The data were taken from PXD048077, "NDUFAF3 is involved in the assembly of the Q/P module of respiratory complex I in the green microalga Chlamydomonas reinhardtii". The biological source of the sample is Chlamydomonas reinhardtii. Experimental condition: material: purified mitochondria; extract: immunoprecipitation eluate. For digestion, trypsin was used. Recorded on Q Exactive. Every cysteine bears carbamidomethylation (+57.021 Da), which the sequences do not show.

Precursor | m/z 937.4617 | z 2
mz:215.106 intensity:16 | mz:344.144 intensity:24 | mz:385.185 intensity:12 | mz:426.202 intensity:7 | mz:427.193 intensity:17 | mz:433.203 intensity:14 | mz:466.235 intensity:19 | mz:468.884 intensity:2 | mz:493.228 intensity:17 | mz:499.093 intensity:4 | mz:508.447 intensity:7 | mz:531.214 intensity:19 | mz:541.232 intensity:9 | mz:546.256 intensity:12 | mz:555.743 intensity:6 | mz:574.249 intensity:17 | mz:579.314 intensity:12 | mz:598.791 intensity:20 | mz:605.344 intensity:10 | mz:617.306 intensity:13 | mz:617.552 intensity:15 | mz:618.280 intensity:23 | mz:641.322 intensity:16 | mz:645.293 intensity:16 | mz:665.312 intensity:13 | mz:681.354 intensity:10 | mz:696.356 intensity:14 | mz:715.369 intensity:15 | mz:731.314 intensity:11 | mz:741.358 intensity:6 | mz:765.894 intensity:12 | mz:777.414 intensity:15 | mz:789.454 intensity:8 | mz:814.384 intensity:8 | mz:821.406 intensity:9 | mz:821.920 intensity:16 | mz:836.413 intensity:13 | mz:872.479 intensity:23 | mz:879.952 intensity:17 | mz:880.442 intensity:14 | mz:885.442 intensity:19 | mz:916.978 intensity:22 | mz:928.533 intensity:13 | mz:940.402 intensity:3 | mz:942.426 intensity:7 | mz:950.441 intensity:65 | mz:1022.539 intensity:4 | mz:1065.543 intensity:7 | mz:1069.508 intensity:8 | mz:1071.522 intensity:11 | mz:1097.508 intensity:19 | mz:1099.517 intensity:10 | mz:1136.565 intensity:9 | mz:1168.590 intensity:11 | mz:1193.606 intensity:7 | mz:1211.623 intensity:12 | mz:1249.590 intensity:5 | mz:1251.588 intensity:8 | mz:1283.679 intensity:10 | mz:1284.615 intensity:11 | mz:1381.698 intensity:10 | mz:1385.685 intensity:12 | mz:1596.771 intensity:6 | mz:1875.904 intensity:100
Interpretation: DVETFAMRFPTIGFDK, 99%
Formula: C86H128N20O25S
Calculated monoisotopic mass: 1872.9080 Da
Mass error: +0.4 ppm
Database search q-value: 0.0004
From protein: Serine hydroxymethyltransferase (shmt, Q8W4V3)
Protein's organism: Chlamydomonas reinhardtii
Neutral mass: 1872.909 Da
Peak identities: 215.106 is b2, 344.144 is b3, 466.235 is y4, 574.249 is b5-H2O, 579.314 is y5, 645.293 is b6-H2O, 715.369 is y12^2+, 765.894 is y13^2+, 777.414 is y7, 821.406 is y14-H2O^2+, 879.952 is y15^2+, 950.441 is b8, 1069.508 is a9, 1097.508 is b9, 1193.606 is y10-H2O, 1211.623 is y10